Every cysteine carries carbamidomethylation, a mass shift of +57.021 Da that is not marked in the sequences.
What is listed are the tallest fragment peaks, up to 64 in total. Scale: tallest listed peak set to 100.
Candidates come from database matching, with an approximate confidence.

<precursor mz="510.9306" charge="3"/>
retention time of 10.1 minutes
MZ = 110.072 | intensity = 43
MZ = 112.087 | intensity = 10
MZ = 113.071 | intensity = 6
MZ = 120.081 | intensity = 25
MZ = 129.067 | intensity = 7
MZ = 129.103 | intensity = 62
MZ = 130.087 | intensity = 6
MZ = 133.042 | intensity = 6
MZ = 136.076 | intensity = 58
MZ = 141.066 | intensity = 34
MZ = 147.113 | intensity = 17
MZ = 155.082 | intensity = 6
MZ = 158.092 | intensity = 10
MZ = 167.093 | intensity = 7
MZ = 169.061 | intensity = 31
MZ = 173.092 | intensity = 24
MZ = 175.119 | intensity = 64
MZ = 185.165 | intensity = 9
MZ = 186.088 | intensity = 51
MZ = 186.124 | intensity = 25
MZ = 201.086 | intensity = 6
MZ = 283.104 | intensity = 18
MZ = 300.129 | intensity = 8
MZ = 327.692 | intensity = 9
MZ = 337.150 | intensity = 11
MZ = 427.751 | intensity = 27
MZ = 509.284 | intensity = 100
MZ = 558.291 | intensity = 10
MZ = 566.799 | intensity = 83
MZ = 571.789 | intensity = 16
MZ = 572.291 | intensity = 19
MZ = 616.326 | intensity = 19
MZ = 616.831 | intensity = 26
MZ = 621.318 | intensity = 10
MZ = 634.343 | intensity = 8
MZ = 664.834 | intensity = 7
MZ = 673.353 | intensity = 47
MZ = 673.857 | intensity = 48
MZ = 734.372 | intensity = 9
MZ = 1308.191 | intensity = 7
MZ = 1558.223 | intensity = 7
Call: ANNVDYTVHSVRR
ID confidence: near certain
Theoretical neutral mass: 1529.7699 Da; Intensity explained: 66%; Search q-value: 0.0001; Species: Mus musculus; Observed mass: 1529.770 Da; Residues the ladder does not order: A1-N2, T7-V8, H9-R12
Assignments: 110.072 Imm-H, 112.087 Imm-R-NH3, 136.076 Imm-Y, 158.092 a2, 169.061 b2-NH3, 175.119 y1, 186.088 b2, 283.104 b3-NH3, 300.129 b3, 327.692 y5 2+, 427.751 y7 2+, 509.284 y8 2+, 566.799 y9 2+, 616.326 y10 2+, 616.831 y10 2+ 13C, 664.834 y11-NH3 2+, 673.353 y11 2+, 673.857 y11 2+ 13C

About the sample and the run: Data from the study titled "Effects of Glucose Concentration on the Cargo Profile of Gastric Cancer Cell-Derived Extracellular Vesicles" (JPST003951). The specimen is from Mus musculus. The sample: strain: GAN-KP gastric cancer cells; material: extracellular vesicles from conditioned medium. enzyme=trypsin. Instrument of acquisition: Q Exactive.